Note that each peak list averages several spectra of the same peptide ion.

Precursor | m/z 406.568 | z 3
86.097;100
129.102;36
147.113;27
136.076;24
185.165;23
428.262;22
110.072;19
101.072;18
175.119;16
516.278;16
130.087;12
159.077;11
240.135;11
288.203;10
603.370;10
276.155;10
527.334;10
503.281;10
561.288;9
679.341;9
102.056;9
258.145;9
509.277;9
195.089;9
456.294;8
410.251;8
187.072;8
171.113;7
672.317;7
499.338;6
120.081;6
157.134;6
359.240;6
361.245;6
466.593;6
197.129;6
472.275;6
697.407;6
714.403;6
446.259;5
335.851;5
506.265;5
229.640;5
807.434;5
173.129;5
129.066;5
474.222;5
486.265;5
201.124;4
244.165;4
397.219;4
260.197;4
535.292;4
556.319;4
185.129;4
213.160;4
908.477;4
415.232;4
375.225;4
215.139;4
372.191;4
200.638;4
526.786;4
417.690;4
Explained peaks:
mz,ion
86.097,immonium L/I
129.102,y1-H2O
147.113,y1
136.076,immonium Y
185.165,a2
516.278,y6
130.087,y1-NH3
679.341,y7
258.145,y3-NH3
335.851,y10^3
807.434,y8
201.124,y2-NH3
213.160,b2
908.477,y9
Proposed sequence: VIPTKYPSGGAK (very high)
Mods: none | Elemental formula: C56H92N14O16 | Monoisotopic mass: 1216.6816 Da | Matched intensity: 43% | Backbone bonds with an ion: 6 of 11 | From protein: Ion-translocating oxidoreductase complex subunit C (rsxC, P77611)

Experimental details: The analysed material came from Escherichia coli. Fragmentation used: HCD.